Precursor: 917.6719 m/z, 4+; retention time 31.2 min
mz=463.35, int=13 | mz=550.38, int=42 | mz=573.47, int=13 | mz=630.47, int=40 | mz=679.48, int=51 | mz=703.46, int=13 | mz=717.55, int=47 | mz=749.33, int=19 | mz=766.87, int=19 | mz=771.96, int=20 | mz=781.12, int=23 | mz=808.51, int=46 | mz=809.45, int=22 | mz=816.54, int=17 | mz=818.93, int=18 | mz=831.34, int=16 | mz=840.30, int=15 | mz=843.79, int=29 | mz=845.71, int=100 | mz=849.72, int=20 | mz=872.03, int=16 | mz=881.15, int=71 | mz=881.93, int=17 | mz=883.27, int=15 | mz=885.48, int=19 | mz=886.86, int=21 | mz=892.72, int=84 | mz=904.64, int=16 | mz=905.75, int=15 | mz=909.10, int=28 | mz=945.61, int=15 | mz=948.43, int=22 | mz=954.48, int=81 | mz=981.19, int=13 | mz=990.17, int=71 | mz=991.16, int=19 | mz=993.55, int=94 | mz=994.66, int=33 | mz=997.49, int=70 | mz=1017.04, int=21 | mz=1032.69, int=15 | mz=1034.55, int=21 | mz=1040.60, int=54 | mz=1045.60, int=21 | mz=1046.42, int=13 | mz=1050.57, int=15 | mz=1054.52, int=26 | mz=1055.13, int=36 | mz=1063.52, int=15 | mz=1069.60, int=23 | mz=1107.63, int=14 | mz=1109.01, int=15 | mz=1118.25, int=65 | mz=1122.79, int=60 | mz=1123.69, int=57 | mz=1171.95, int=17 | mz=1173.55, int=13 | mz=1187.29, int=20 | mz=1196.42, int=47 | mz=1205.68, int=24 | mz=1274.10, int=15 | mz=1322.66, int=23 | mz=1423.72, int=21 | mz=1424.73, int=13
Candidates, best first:
1) (tmt)-TIEENSFGSQTHEAASNSDSSHEGQEESSK(tmt) (0.99)
Modified residues: a TMT 6/10/11-plex tag on the N-terminus and a TMT 6/10/11-plex tag on K30 | Elemental formula: C143[13C]8H233N41[15N]2O63 | Calculated monoisotopic mass: 3666.6559 Da | Protein match: Golgin subfamily A member 5 (GOLGA5, Q8TBA6) | Protein positions: 170-199 | Protein's organism: Homo sapiens | Neutral mass: 3666.658 Da | Stretches of unproven order: T1-E3, E4-N5, S6-F7, S9-Q10, A15-N17, S18-D19, G24-Q25, S29-K30
Peaks accounted for: b13++ at 845.71, y7 at 993.55, b23+++ at 892.72, y16++ at 954.48, y17++ at 990.17, b14++ at 881.15, b26+++ at 997.49, b19++ at 1118.25, y8 or y19++ at 1122.79, y4 at 679.48, y11++ at 717.55, y5 at 808.51, y3 at 550.38, y9++ at 630.47, y7 iso1 at 994.66, y18++ at 1054.52, b10 at 1322.66, b12++ at 781.12, y5 iso1 at 809.45, b17++ at 1017.04, b11 at 1423.72, b22+++ at 849.72, b6-H2O at 885.48, y19+++ at 749.33, b5 at 816.54, b19-H2O++ at 1109.01, y16-H2O++ or y25-H2O+++ at 945.61, b7 at 1050.57, b8 at 1107.63, b3 at 573.47, y2 at 463.35, b11 iso1 at 1424.73, y20++ at 1173.55, y17-H2O++ at 981.19

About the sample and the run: Sample: Homo sapiens. Recorded for this sample: run type: fraction series; strain: Jurkat; material: cells; health: T-cell acute lymphoblastic leukemia cell line; time: 4 hours; tmt channels: vehicle (DMSO) x3, ALV1 1 µM, ALV2 1 µM; fraction: 23. Proteins were proteolysed with trypsin. Measured on Orbitrap Fusion Lumos (CID). MS2 resolution: low (0.5 m/z tolerance).